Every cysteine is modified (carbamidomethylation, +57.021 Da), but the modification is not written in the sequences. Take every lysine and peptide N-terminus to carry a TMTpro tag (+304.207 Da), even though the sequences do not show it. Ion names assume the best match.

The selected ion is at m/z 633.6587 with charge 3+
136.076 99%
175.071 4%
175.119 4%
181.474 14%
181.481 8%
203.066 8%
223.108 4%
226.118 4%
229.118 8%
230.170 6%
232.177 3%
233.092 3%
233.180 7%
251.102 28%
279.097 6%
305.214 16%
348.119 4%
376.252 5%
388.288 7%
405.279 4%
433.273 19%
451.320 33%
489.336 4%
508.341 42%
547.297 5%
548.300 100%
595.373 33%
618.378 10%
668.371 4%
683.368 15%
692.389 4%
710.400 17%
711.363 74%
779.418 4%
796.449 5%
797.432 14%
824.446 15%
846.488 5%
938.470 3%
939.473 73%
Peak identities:
451.32 y1 +K
508.34 y2 +G
595.37 y3 +S
710.40 y4 +D
797.43 y5 +S
433.27 b1 +Q
548.30 b2 +D
711.36 b3 +Y
824.45 b4 +I
939.47 b5 +D
692.39 y4-H2O
779.42 y5-H2O
405.28 a1
683.37 a3
796.45 a4
175.07 internal SD-CO
203.07 internal SD
223.11 internal YS-CO
229.12 internal ID
233.09 internal YS-H2O
251.10 internal YS
279.10 internal DY
136.08 imm Y
305.21 whole tag
Sequence: QDYIDYSDSGK, probability 99%
Mass error: -0.6 ppm; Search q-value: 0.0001; Neutral mass: 1897.954 Da; Order taken from the database: none

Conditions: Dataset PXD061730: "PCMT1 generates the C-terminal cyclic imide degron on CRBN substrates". Organisms in this study: Homo sapiens and Mus musculus. Sample details: run type: fraction series; material: hippocampus; tmt channels: wild type and Crbn knockout mice (4 each); fraction: 14. Enzymatic digestion was performed using trypsin. Recorded with HCD fragmentation (instrument: Orbitrap Eclipse).